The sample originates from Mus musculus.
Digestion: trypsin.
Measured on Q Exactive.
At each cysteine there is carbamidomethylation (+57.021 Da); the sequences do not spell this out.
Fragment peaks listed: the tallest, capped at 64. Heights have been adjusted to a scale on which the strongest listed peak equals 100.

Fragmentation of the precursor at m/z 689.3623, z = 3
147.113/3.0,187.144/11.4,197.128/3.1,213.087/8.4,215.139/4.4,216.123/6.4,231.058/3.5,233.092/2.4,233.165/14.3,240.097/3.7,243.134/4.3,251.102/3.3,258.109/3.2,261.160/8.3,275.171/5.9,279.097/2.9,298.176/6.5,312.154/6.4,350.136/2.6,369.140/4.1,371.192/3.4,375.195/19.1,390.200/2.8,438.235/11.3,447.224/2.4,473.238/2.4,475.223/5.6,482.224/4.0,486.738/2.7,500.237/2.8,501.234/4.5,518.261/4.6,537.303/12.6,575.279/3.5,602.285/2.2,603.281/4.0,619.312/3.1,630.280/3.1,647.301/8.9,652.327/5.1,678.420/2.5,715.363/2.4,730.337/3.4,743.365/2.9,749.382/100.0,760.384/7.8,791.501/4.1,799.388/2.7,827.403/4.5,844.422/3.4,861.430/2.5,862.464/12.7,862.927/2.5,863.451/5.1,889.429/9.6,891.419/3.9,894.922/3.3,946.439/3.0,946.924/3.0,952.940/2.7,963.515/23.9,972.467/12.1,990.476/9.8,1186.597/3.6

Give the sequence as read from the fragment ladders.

The precursor at m/z 689.3623 with charge 3+ has a neutral mass of 2065.065 Da.

We read the y series from the C-terminus, starting from water plus a proton (19.018):
y1 147.113: +128.095 = K
y(n) 275.171: +128.058 = perhaps Q, or A + G (order unknown)
y(n) 438.235: +163.064 = Y
y(n) 537.303: +99.068 = V
y(n) 652.327: +115.024 = D
y(n) 749.382: +97.055 = P
y(n) 862.464: +113.082 = L/I
y(n) 963.515: +101.051 = T
Beyond the last y ion, up to the whole peptide (MH+): 1102.56 = a gap of unknown composition

From a start of one proton (1.007), the b ions read from the N-terminal end:
b2 261.160: +260.153 = perhaps F + L/I (order unknown)
b3 390.200: +129.040 = E
b4 518.261: +128.061 = Q
b5 647.301: +129.040 = E
b6 760.384: +113.083 = L/I
b7 889.429: +129.045 = E
b8 990.476: +101.047 = T

Given the precursor mass, the b ion at 990.476 and the y ion at 963.515 break bonds that are 113.09 apart: L/I

Combined: <260.153>EQELETLTLPDVY<128.058>K. These steps give only the mass of each gap. Each L may be isoleucine.

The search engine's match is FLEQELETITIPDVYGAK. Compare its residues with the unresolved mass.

- FL: calculated 260.152, observed 260.153
- GA: calculated 128.059, observed 128.058
Its calculated mass is 2065.062 Da, and the precursor gives 2065.065.

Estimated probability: 99%
Ion assignments:
- y(1) +K, 147.113
- y(3) +GA, 275.171
- y(4) +Y, 438.235
- y(5) +V, 537.303
- y(6) +D, 652.327
- y(7) +P, 749.382
- y(7)^2, 375.195
- y(8) +I, 862.464
- y(9) +T, 963.515
- b(2) +FL, 261.160
- b(3) +E, 390.200
- b(4) +Q, 518.261
- b(5) +E, 647.301
- b(6) +L, 760.384
- b(7) +E, 889.429
- b(8) +T, 990.476
- b(4)-NH3, 501.234
- b(5)-NH3, 630.280
- b(6)-NH3, 743.365
- b(8)-H2O, 972.467
- b(10)-H2O, 1186.597
- a(2), 233.165
- a(5), 619.312
- a(7), 861.430
- internal TI-CO, 187.144
- internal TI-H2O, 197.128
- internal PD, 213.087
- internal TI, 215.139
- internal EQ-H2O, 240.097
- internal LE, 243.134
- internal EQ, 258.109
- internal PDV, 312.154
- internal LEQ, 371.192
- internal LEQE, 500.237
- internal PDVYGA, 603.281